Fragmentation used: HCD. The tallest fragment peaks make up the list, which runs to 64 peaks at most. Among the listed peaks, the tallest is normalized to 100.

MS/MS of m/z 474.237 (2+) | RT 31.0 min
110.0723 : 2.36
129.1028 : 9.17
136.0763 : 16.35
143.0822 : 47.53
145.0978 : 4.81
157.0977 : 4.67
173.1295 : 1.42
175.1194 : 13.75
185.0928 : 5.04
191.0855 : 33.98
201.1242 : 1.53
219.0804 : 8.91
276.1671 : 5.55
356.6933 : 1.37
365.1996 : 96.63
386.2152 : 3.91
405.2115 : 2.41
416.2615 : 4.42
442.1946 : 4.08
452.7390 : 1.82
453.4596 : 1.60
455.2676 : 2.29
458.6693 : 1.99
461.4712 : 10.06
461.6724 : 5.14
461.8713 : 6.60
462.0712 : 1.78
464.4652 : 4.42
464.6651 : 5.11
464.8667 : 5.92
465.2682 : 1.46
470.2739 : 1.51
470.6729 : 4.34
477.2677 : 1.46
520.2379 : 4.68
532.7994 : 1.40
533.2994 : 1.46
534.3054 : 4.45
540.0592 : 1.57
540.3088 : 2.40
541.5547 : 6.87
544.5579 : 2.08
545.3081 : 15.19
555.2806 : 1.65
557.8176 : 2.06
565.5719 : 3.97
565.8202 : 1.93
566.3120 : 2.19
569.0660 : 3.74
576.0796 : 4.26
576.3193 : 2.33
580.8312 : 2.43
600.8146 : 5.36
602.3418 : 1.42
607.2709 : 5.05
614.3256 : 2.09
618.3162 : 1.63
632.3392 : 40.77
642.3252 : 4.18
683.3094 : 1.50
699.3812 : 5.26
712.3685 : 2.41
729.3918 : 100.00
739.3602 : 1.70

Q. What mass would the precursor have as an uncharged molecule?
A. In daltons, 946.459, from (m/z − 1.00728) × 2.

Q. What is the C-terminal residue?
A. R (arginine).

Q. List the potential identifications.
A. SMPSEQIR (confidence 99%)

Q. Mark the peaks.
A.
internal PS-CO 157.0977
y1 175.1194
internal PS 185.0928
a2 191.0855
b2 219.0804
y6++ 365.1996
y3 416.2615
internal PSEQ 442.1946
y4 545.3081
internal PSEQI 555.2806
y5-H2O 614.3256
y5 632.3392
y6-NH3 712.3685
y6 729.3918